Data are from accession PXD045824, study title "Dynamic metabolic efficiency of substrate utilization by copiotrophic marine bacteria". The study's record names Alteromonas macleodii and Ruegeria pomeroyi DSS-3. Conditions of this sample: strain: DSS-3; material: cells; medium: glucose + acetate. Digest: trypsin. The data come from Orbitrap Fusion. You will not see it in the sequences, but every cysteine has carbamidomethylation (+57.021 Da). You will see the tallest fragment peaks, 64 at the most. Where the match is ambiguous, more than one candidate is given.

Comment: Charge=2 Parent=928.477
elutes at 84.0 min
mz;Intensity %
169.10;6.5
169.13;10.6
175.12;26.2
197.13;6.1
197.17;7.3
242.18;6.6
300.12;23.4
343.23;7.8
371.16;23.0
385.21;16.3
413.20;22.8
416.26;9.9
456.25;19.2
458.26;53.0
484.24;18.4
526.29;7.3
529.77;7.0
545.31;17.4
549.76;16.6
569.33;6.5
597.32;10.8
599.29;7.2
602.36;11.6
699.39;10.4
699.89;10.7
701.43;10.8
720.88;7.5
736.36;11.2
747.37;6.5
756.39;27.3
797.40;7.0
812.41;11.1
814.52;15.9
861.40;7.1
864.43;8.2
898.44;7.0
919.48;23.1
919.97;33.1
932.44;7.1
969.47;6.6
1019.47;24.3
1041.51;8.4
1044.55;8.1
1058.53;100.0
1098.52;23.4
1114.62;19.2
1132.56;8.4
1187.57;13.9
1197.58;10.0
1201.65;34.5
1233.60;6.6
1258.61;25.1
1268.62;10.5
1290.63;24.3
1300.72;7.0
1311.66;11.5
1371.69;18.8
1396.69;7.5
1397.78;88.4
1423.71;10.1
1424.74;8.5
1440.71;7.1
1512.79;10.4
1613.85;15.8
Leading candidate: KSEAPALDEVRDELAGR
Match confidence: confident, 99%
Modified residues: none | Bonds covered: 8 of 16 | Protein: Parvulin-like PPIase (SPO0058, Q5LWL7) | Taxon: Ruegeria pomeroyi | Order not fixed by the main ion series: S2-E3, P5-D8, V10-D12, L14-G16
Assignments: 458.26 (y8 2+); 919.97 (p-NH3 2+); 756.39 (y14 2+); 175.12 (y1); 919.48 (p-H2O 2+); 545.31 (y5); 1311.66 (b12); 812.41 (b8); 1423.71 (y13-NH3); 416.26 (y4); 864.43 (y16 2+); 1044.55 (y9); 720.88 (y13 2+); 1440.71 (b13)
Likely co-fragmented peptide: APSDIIAEPPQPSETFR/2 at m/z 927.96, with 169.10 (b2); 371.16 (b4); 484.24 (b5); 597.32 (b6); 736.36 (y6); 797.40 (b8); 1058.53 (y9); 1187.57 (y10); 1258.61 (y11); 1371.69 (y12)